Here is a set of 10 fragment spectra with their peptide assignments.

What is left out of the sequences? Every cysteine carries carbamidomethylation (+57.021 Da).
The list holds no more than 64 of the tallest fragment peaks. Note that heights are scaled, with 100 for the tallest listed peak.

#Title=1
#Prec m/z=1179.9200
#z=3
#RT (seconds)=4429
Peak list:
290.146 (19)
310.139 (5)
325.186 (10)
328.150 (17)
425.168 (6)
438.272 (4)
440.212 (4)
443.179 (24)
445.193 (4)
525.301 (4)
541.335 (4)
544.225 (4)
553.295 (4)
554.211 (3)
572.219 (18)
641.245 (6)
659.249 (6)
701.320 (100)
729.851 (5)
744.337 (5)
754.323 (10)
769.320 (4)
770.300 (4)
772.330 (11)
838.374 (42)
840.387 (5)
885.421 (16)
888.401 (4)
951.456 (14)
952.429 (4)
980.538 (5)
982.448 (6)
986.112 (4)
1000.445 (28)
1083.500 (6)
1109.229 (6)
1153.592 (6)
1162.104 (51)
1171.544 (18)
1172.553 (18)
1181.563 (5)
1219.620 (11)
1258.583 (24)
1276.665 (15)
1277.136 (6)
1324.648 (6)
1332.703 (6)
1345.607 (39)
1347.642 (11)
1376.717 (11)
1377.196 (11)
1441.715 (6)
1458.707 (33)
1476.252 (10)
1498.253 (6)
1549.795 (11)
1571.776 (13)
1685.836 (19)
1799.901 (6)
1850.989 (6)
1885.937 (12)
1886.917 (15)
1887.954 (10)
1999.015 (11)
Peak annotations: 290.146 -> y2, 701.320 -> y6, 838.374 -> y7, 951.456 -> y8, 1171.544 -> y10, 1258.583 -> y11, 1345.607 -> y12, 1458.707 -> y13, 729.851 -> y13++, 1571.776 -> y14, 1685.836 -> y15, 1885.937 -> y17, 1999.015 -> y18, 1162.104 -> y21++, 1219.620 -> y22++, 1332.703 -> y24++, 1498.253 -> y27++, 1153.592 -> y21-NH3++, 425.168 -> b4-NH3, 641.245 -> b6-NH3, 310.139 -> internal TPE-H2O, 325.186 -> internal PNI, 328.150 -> internal TPE, 438.272 -> internal PNIL, 440.212 -> internal IDPN, 443.179 -> internal PETD, 445.193 -> internal DESL, 525.301 -> internal PNILS, 572.219 -> internal PETDE, 659.249 -> internal PETDES, 1172.553 -> y10 isotope
Leading candidate: NTPETDESLIDPNILSLNILSSGYIHPAQDDR
Posterior probability: 99%

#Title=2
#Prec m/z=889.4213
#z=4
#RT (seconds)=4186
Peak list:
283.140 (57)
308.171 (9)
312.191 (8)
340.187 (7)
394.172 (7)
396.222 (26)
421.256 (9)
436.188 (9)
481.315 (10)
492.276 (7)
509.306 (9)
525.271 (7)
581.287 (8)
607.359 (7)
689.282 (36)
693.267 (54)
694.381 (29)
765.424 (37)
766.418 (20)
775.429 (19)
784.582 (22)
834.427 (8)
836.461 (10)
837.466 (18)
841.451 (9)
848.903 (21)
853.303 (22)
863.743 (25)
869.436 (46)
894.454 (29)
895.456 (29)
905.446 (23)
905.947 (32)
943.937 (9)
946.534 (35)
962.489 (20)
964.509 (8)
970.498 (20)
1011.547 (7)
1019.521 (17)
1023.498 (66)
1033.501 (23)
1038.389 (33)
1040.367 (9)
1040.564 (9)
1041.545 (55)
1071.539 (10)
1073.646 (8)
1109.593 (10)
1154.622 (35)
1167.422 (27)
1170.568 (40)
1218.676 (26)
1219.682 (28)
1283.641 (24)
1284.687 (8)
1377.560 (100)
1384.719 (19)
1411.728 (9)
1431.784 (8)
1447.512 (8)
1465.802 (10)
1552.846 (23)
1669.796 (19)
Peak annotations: 436.188 -> y3, 693.267 -> y5, 853.303 -> y6, 1038.389 -> y8, 1167.422 -> y9, 1377.560 -> y11, 689.282 -> y11++, 308.171 -> b3, 421.256 -> b4, 581.287 -> b5, 694.381 -> b6, 894.454 -> b8, 1023.498 -> b9, 1170.568 -> b10, 1283.641 -> b11, 1411.728 -> b12, 1669.796 -> b14, 283.140 -> internal PGQ, 340.187 -> internal PLE, 509.306 -> internal PGQLL, 525.271 -> internal PLEGQ, 895.456 -> b8 isotope
Leading candidate: AHVICLAEEFLQEEPGQLLPLEGQCPCCEK
Posterior probability: 99%

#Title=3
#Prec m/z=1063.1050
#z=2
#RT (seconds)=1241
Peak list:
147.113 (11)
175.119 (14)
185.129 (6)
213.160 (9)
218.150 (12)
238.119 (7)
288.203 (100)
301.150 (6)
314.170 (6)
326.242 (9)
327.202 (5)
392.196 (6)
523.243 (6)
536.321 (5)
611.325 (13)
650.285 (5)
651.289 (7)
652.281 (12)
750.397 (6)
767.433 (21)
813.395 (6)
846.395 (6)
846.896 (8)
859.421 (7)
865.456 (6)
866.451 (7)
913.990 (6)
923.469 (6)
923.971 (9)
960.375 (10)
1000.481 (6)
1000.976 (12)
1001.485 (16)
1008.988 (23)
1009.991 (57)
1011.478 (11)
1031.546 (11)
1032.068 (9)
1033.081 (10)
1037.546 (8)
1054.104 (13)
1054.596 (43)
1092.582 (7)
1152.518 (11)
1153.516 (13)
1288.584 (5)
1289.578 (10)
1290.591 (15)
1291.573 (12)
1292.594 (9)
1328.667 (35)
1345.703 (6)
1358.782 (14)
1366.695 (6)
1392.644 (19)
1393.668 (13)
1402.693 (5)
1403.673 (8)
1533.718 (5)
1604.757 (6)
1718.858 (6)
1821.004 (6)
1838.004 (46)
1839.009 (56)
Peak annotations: 175.119 -> y1, 288.203 -> y2, 611.325 -> y5, 767.433 -> y6, 1345.703 -> y11, 213.160 -> b2, 326.242 -> b3, 1358.782 -> b12, 1838.004 -> b16, 750.397 -> y6-NH3, 1328.667 -> y11-NH3, 1054.104 -> precursor-H2O++, 1054.596 -> precursor-NH3++, 327.202 -> internal IVN, 1839.009 -> b16 isotope
Leading candidate: LVIVNLQPTKHDRHADLR
Posterior probability: 90%

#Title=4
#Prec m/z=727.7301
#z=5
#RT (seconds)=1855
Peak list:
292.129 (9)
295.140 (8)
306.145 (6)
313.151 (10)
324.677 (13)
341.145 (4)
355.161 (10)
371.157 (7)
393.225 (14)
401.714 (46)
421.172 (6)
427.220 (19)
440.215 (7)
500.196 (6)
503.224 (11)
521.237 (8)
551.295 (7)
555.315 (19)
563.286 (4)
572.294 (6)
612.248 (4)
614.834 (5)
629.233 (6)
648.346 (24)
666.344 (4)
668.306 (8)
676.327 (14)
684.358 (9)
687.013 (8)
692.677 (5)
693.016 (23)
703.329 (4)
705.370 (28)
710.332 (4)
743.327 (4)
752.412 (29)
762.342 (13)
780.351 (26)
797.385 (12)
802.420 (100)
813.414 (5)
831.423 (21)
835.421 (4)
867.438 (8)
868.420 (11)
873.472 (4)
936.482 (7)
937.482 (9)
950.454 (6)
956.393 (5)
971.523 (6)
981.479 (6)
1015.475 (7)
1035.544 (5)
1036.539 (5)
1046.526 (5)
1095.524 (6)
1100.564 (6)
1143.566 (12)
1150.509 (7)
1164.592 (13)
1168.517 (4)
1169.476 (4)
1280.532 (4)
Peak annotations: 393.225 -> y3, 551.295 -> y5, 648.346 -> y6, 324.677 -> y6++, 705.370 -> y7, 802.420 -> y8, 401.714 -> y8++, 835.421 -> y18++, 440.215 -> b5, 780.351 -> b9, 1150.509 -> b13, 762.342 -> b9-H2O, 313.151 -> internal APSG, 341.145 -> internal GPAD, 355.161 -> internal PAAD, 371.157 -> internal PSGE
Leading candidate: VGPADDGPAPSGEEEGEGGGEAGGKEPAADAAPGPSAAFR
Posterior probability: 90%

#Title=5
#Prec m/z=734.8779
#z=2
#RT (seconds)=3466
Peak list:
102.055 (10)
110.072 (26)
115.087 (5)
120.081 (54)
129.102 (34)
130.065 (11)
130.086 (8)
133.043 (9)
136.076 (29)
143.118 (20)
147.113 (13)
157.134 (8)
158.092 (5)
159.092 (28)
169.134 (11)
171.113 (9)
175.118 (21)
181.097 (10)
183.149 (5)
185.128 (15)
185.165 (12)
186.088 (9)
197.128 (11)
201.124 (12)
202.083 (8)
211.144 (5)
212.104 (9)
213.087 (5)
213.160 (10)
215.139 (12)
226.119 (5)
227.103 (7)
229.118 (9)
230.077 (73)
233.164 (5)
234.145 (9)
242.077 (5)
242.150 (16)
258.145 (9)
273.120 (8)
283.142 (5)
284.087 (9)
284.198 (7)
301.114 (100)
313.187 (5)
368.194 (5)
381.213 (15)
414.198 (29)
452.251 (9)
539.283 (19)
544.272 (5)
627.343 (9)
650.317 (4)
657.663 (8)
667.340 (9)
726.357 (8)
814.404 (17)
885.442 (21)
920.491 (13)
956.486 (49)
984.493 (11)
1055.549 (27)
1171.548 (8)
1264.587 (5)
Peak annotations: 175.118 -> y1, 956.486 -> y7, 1055.549 -> y8, 242.150 -> b2, 414.198 -> b4, 158.092 -> y1-NH3, 726.357 -> precursor-NH3++, 102.055 -> Imm-E, 120.081 -> Imm-F
Leading candidate: QLGDVFTEEKFR
Posterior probability: 90%

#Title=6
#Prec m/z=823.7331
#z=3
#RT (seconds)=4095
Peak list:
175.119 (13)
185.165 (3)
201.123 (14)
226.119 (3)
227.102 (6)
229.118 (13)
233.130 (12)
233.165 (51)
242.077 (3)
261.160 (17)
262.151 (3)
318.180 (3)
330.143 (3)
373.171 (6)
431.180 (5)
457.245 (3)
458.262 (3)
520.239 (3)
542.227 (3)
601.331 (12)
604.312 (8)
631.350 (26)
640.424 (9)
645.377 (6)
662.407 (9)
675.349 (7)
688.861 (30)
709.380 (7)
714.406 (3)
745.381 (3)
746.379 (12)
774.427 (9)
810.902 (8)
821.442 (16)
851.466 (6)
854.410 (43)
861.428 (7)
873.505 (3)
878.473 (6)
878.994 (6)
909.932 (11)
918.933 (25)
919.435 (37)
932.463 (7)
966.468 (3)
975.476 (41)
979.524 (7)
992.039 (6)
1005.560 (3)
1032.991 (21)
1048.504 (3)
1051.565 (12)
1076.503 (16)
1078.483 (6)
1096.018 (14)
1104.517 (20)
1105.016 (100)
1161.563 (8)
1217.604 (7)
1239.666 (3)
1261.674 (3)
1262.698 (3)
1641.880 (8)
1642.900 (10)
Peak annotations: 175.119 -> y1, 662.407 -> y5, 1261.674 -> y10, 631.350 -> y10++, 688.861 -> y11++, 746.379 -> y12++, 810.902 -> y13++, 854.410 -> y14++, 918.933 -> y15++, 975.476 -> y16++, 1032.991 -> y17++, 1076.503 -> y18++, 1105.016 -> y19++, 1161.563 -> y20++, 261.160 -> b2, 318.180 -> b3, 520.239 -> b5, 645.377 -> y5-NH3, 774.427 -> y6-NH3, 873.505 -> y7-NH3, 909.932 -> y15-H2O++, 966.468 -> y16-H2O++, 1096.018 -> y19-H2O++, 233.165 -> a2, 201.123 -> internal DL-CO, 229.118 -> internal DL, 373.171 -> internal LGSD, 919.435 -> y15++ isotope
Leading candidate: FLGSDLESEDDEELVEAFLRR
Posterior probability: 99%

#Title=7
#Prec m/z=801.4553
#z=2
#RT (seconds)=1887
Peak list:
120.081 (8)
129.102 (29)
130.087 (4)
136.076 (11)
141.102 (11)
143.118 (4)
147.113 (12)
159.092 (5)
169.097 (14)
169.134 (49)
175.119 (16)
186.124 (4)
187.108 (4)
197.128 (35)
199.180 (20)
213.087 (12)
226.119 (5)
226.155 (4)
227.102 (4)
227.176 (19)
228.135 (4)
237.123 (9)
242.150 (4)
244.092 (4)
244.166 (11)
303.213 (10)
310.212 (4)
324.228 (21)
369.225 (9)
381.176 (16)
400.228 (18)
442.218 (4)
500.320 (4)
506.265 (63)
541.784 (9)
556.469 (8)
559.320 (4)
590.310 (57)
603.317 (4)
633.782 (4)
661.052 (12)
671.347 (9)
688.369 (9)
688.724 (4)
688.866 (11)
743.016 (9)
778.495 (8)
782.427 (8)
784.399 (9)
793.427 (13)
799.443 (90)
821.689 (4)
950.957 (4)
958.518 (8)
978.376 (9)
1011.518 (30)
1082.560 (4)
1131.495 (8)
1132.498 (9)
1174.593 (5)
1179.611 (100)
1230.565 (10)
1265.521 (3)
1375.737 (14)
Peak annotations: 147.113 -> y1, 303.213 -> y2, 603.317 -> y5, 799.443 -> y7, 400.228 -> y7++, 1011.518 -> y9, 506.265 -> y9++, 1082.560 -> y10, 541.784 -> y10++, 1179.611 -> y11, 590.310 -> y11++, 1375.737 -> y13, 688.369 -> y13++, 227.176 -> b2, 324.228 -> b3, 129.102 -> y1-H2O, 130.087 -> y1-NH3, 199.180 -> a2, 141.102 -> internal PA-CO, 169.097 -> internal PA, 169.134 -> internal PV-CO, 197.128 -> internal PV, 213.087 -> internal PD, 244.092 -> internal QD, 310.212 -> internal LPV, 381.176 -> internal PAPD, 688.866 -> y13++ isotope
Leading candidate: LLPVPAPDPVGQDRK
Posterior probability: 99%

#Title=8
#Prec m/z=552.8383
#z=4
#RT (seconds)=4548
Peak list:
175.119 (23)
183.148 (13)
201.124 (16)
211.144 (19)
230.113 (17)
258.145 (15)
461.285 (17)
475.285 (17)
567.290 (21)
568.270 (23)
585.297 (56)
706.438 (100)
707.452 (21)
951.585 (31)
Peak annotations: 475.285 -> y4, 951.585 -> y8, 706.438 -> y12++, 230.113 -> b3, 585.297 -> b6, 258.145 -> y2-NH3, 567.290 -> b6-H2O, 568.270 -> b6-NH3, 183.148 -> internal LP-CO, 201.124 -> internal LS, 211.144 -> internal LP, 461.285 -> internal PLIH
Leading candidate: TAGLNQVLPLIHHLLLSLQK
Posterior probability: 90%

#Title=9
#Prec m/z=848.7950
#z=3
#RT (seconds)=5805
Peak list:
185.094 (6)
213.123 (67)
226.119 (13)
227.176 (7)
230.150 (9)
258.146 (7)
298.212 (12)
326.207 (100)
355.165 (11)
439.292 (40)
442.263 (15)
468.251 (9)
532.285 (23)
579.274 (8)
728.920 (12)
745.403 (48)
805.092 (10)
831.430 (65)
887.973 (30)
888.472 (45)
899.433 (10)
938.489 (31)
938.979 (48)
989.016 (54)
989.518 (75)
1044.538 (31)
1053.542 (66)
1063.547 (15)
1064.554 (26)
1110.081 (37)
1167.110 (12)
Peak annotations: 1063.547 -> y8, 532.285 -> y8++, 745.403 -> y12++, 831.430 -> y14++, 887.973 -> y15++, 938.489 -> y16++, 989.016 -> y17++, 1053.542 -> y18++, 1110.081 -> y19++, 213.123 -> b2, 326.207 -> b3, 439.292 -> b4, 1044.538 -> y18-H2O++, 298.212 -> a3, 227.176 -> internal LL, 888.472 -> y15++ isotope, 989.518 -> y17++ isotope
Leading candidate: [Acetyl]-AVLLETTLGDVVIDLYTEERPR
Posterior probability: 90%

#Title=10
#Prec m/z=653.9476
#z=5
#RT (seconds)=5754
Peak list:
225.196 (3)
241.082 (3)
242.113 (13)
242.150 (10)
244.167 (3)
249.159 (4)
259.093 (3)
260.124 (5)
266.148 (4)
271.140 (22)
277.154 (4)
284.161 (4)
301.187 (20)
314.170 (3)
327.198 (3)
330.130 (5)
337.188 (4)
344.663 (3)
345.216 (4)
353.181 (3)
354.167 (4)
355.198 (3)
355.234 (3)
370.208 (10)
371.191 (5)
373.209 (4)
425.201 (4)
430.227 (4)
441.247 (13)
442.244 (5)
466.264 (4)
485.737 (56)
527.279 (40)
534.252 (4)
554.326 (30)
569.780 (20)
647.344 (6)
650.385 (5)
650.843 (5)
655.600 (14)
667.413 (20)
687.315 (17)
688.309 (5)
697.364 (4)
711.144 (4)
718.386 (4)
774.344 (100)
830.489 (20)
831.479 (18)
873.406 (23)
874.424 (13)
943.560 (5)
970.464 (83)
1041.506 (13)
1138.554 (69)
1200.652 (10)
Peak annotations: 244.167 -> y2, 301.187 -> y3, 430.227 -> y4, 527.279 -> y5, 687.315 -> y6, 774.344 -> y7, 873.406 -> y8, 970.464 -> y9, 485.737 -> y9++, 1041.506 -> y10, 1138.554 -> y11, 569.780 -> y11++, 271.140 -> b3, 370.208 -> b4, 441.247 -> b5, 554.326 -> b6, 667.413 -> b7, 830.489 -> b8, 943.560 -> b9, 1200.652 -> b11, 284.161 -> y3-NH3, 353.181 -> b4-NH3, 650.385 -> b7-NH3, 241.082 -> internal EE-H2O, 242.113 -> internal STA-H2O, 242.150 -> internal LQ, 249.159 -> internal LY-CO, 259.093 -> internal EE, 260.124 -> internal STA, 266.148 -> internal PAP, 277.154 -> internal LY, 314.170 -> internal ELA, 330.130 -> internal AEE, 355.198 -> internal APVS, 371.191 -> internal LQE, 373.209 -> internal LSTA, 534.252 -> internal YLQE
Leading candidate: AAQVALLYLQELAEELSTALPAPVSCPEGPK
Posterior probability: 99%

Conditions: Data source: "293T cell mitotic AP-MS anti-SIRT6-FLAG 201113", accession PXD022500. Species: Homo sapiens. Sample conditions: strain: HEK293T; material: cells; treatment: paclitaxel (mitotic arrest); time: mitosis; medium: DMEM with 10% fetal bovine serum; extract: anti-FLAG immunoprecipitation, in-gel digest. Proteolysis was carried out with trypsin. Fragmentation by HCD; spectra measured on Q Exactive HF.